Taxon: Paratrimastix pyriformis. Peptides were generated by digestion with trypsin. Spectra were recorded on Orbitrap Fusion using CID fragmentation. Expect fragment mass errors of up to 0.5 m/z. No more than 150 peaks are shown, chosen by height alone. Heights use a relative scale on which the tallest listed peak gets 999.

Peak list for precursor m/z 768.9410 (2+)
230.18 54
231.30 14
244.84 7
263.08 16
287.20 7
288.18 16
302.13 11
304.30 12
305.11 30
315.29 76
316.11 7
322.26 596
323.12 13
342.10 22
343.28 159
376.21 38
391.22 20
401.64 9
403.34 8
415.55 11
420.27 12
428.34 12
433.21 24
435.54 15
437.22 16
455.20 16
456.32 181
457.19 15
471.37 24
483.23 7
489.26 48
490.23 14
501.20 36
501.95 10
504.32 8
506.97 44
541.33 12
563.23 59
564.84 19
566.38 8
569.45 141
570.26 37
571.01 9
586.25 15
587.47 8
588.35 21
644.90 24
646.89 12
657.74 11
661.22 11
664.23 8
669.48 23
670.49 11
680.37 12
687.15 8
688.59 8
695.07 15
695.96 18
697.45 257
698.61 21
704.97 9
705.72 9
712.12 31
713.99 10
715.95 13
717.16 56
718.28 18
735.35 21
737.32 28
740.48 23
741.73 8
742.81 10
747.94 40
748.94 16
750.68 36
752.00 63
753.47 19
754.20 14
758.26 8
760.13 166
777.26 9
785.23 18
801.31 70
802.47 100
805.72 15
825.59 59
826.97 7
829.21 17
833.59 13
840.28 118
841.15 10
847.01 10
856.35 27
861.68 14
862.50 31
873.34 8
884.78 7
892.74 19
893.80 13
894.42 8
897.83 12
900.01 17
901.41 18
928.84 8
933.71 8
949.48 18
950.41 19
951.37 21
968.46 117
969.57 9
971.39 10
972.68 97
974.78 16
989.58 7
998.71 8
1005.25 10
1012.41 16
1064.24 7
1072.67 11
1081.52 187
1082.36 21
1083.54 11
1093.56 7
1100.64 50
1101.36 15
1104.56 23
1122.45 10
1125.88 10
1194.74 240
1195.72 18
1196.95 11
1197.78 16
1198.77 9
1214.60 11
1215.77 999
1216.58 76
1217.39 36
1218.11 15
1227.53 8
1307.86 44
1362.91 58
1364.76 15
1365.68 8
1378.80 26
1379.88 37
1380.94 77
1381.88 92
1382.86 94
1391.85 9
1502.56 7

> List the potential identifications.
[TMT6plex]-LLLQAGFQDFR - 99%

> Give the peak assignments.
322.26 [y2 +FR] | 840.28 [y7] | 968.46 [y8 +Q] | 1081.52 [y9 +L] | 1194.74 [y10 +L] | 343.28 [b1 +[TMT6plex]-L] | 456.32 [b2 +L] | 569.45 [b3 +L] | 697.45 [b4 +Q] | 825.59 [b6 +AG] | 972.68 [b7 +F] | 1100.64 [b8 +Q] | 1215.77 [b9 +D] | 1362.91 [b10 +F] | 305.11 [y2-NH3] | 951.37 [y8-NH3] | 750.68 [b5-H2O] | 315.29 [a1] | 669.48 [a4] | 740.48 [a5] | 760.13 [p-H2O 2+] | 457.19 [b2 isotope] | 570.26 [b3 isotope] | 698.61 [b4 isotope] | 841.15 [y7 isotope] | 969.57 [y8 isotope] | 1082.36 [y9 isotope] | 1195.72 [y10 isotope] | 1216.58 [b9 isotope]